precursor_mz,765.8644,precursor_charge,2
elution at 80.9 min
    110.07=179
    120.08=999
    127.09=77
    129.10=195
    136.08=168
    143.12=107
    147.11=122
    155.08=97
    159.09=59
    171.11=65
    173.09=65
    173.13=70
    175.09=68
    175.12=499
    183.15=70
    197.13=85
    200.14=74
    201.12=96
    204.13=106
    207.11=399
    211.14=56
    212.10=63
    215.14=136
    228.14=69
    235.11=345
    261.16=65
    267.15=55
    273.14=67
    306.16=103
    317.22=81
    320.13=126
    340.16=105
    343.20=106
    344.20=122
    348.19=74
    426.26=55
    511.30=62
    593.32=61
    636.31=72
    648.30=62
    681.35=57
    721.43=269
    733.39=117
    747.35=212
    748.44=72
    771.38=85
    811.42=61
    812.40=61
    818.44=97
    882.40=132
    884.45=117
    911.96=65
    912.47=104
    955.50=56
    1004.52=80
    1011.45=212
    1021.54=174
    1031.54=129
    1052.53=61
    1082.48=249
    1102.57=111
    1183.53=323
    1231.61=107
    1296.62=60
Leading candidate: SFLTAEDC[Propionamide]FELGK
Match confidence: confident, 99%
Elemental formula: C68H103N15O23S; Calculated mass: 1529.7072 Da; Precursor error: +4.6 ppm; Bond coverage: 9 of 12; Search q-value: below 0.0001; Protein: Prolyl 4-hydroxylase subunit alpha-1 (P4HA1, P13674); Residues: 160-172; Observed mass: 1529.714 Da; Order not fixed by the main ion series: S1-F2, D7-C8, F9-E10
Identified fragments: 120.08 = Imm-F, 129.10 = y1-H2O, 147.11 = y1, 204.13 = y2, 207.11 = a2, 235.11 = b2, 317.22 = y3, 348.19 = b3, 593.32 = y5, 882.40 = y7, 1011.45 = y8, 1082.48 = y9, 1183.53 = y10, 1296.62 = y11

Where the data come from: The biological source of the sample is Homo sapiens. Digest: trypsin. Instrument: Q Exactive HF (fragmentation by HCD).